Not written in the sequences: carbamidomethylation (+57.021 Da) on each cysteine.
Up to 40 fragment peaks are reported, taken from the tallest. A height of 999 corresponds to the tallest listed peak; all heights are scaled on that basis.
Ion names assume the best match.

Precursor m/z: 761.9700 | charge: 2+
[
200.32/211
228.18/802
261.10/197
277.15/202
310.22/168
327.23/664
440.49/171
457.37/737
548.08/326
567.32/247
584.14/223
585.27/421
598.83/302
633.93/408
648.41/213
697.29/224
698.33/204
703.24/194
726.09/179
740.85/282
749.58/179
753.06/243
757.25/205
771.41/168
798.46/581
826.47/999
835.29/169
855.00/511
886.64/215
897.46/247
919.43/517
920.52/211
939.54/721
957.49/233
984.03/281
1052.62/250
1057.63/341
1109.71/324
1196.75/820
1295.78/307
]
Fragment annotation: 200.32 is a2, 228.18 is b2, 261.10 is y2, 310.22 is b3-17, 327.23 is b3, 457.37 is y4, 567.32 is b6-17 or y5-18, 584.14 is b6, 585.27 is y5, 598.83 is y12^2+, 648.41 is y13^2+, 697.29 is b7, 753.06 is precursor-18^2+, 826.47 is y8, 939.54 is y9, 1052.62 is y10, 1109.71 is y11, 1196.75 is y12, 1295.78 is y13
Putative peptide: NLVSGILGAIKPVNK
Match probability: 0.99
Modified residues: none | Molecular formula: C69H123N19O19 | Explained intensity: 58% | Backbone bonds with an ion: 9 of 14 | From protein: Glutamate dehydrogenase (gdh-1, Q23621) | Position in protein: 78-92 | Taxon: Caenorhabditis elegans | Measured neutral mass: 1521.925 Da | Residues whose order the peaks leave open: N1-L2, G8-I10, P12-V13, N14-K15

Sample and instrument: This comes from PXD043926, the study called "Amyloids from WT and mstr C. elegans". Sample species: Caenorhabditis elegans. Young adult worms homogenized in NP-40 lysis buffer, Benzonase-treated; insoluble pellet washed, amyloids recovered in water washes and salted out with 200 mM NaCl; trypsin and chymotrypsin digestion; Orbitrap Fusion Lumos LC-MS/MS. Cleaved with trypsin. Fragmentation was carried out by HCD, with Orbitrap Fusion Lumos as the instrument. Low-resolution MS/MS; allow 0.5 m/z on fragment masses.